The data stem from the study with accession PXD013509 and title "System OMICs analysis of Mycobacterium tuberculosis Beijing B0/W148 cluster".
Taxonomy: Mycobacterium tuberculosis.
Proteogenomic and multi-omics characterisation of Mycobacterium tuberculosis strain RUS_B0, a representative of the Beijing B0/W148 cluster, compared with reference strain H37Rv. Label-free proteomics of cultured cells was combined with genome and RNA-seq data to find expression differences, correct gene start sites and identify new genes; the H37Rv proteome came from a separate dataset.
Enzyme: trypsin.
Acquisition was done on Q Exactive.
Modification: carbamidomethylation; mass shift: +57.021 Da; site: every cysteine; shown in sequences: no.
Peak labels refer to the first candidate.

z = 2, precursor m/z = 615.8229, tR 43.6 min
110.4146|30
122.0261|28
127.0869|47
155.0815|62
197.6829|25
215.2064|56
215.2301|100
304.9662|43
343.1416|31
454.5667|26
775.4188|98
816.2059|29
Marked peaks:
775.4188: y7
155.0815: b2
343.1416: b4
127.0869: a2
Candidate: GPMGLPELTSTK (highly likely, 90%)
PTMs: none; Calculated mass: 1229.6326 Da; Order not fixed by the main ion series: G1-P2, M3-G4, P6-K12